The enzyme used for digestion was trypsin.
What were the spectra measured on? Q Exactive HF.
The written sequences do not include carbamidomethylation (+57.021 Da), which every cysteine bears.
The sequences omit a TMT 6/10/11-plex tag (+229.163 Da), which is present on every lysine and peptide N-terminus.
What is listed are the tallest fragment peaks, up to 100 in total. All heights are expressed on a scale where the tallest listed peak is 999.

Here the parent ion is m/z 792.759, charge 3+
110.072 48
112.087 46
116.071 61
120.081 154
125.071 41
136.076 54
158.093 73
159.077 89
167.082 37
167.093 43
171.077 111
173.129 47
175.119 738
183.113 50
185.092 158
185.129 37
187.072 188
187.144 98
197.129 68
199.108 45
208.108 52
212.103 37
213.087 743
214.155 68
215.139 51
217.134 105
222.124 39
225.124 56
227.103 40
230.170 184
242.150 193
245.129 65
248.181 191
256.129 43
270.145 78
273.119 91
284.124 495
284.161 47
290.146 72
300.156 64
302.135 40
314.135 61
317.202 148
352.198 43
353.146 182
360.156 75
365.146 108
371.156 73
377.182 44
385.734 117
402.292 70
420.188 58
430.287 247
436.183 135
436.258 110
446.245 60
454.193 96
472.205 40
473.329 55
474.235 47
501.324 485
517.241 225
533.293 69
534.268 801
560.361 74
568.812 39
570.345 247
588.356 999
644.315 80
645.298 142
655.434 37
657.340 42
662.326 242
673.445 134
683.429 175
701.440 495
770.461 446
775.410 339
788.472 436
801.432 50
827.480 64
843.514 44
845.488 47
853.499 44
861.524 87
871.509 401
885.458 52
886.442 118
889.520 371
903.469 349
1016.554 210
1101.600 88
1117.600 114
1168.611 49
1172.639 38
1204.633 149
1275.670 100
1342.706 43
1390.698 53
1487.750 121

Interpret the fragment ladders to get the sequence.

The precursor has m/z 792.759 and charge 3+, which gives a neutral mass of 2375.255 Da.

Reading the y ions from the C-terminus, with water plus a proton (19.018) as the start:
y1 175.119: +156.101 = R
y2 290.146: +115.027 = D
y4 534.268: +244.122 = a gap that fits F + P, or L/I + M (order open)
y5 662.326: +128.058 = Q
y6 775.410: +113.084 = L/I
y7 903.469: +128.059 = Q
y8 1016.554: +113.085 = L/I
y9 1117.600: +101.046 = T
y10 1204.633: +87.033 = S
y11 1275.670: +71.037 = A
y12 1390.698: +115.028 = D
y13 1487.750: +97.052 = P
Final y -> MH+: 888.51 = a stretch of undetermined residues

We read the b series from the N-terminus, starting from a proton (1.007):
b1 317.202: +316.195 = S with the terminal +229.16
b2 430.287: +113.085 = L/I
b3 501.324: +71.037 = A
b4 588.356: +87.032 = S
b5 701.440: +113.084 = L/I
b6 788.472: +87.032 = S
b7 889.520: +101.048 = T
b9 1101.600: +212.080 = a gap that fits D + P (order open)
b10 1172.639: +71.039 = A

That gives SLASLSTPDASTLQLQ{244.122}DR; these steps do not settle the rest. L is written for L/I.

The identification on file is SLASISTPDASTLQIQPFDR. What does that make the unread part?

244.122 = PF (calculated 244.121)
The peptide's calculated mass is 2375.254 Da.

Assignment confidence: 99%
Peak annotations:
y(1): 175.12
y(2): 290.15
y(4): 534.27
y(5): 662.33
y(6): 775.41
y(7): 903.47
y(8): 1016.55
y(9): 1117.60
y(10): 1204.63
y(11): 1275.67
y(12): 1390.70
y(13): 1487.75
b(1): 317.20
b(2): 430.29
b(3): 501.32
b(4): 588.36
b(5): 701.44
b(6): 788.47
b(7): 889.52
b(9): 1101.60
b(10): 1172.64
y(1)-17: 158.09
y(2)-17: 273.12
y(3)-17: 420.19
y(4)-17: 517.24
y(5)-18: 644.32
y(5)-17: 645.30
y(7)-18: 885.46
y(7)-17: 886.44
b(4)-18: 570.35
b(5)-18: 683.43
b(6)-18: 770.46
b(7)-18: 871.51
b(12)-18: 1342.71
a(2): 402.29
a(3): 473.33
a(4): 560.36
a(5): 673.45
a(7): 861.52
internal AS: 159.08
internal PD-28: 185.09
internal LA: 185.13
internal DA: 187.07
internal TL-28: 187.14
internal TL-18: 197.13
internal TP: 199.11
internal PD: 213.09
internal LQ-28: 214.16
internal TL: 215.14
internal PF-28: 217.13
internal LQ: 242.15
internal PF: 245.13
internal PDA: 284.12
internal TPD: 314.14
internal PFD: 360.16
internal PDAS: 371.16
internal PDAST: 472.21
R-17 immonium: 112.09
F immonium: 120.08
cleaved tag: 230.17